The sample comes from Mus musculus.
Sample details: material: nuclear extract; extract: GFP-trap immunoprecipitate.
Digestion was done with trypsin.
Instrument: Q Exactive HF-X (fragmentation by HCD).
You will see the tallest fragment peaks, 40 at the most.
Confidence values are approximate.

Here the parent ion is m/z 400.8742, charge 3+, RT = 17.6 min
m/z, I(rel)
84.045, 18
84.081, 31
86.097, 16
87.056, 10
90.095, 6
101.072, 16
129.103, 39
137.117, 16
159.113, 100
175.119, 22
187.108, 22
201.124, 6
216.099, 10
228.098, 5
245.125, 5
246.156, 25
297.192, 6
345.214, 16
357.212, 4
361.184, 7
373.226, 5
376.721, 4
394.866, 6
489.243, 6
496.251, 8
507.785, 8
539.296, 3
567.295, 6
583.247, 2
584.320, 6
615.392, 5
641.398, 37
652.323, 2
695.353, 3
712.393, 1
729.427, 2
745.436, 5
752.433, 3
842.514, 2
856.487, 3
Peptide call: QLRDAQQDAR [99%]
Modified residues: none
Formula: C47H81N19O18
Calculated monoisotopic mass: 1199.6007 Da
Mass error: +0.1 ppm
Matched intensity: 28%
Bonds covered: 5 of 9
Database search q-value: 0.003
Source protein: Structural maintenance of chromosomes protein 3 (Smc3, Q9CW03)
Protein positions: 255-264
Protein's organism: Mus musculus
Precursor neutral mass: 1199.601 Da
Stretches of unproven order: Q1-A5
Annotated peaks: 175.12 -> y1, 246.16 -> y2, 361.18 -> y3, 489.24 -> y4, 245.13 -> y4²⁺, 584.32 -> b5, 496.25 -> b4-NH3, 567.30 -> b5-NH3, 695.35 -> b6-NH3, 101.07 -> a1, 84.05 -> immonium Q-NH3, 86.10 -> immonium L/I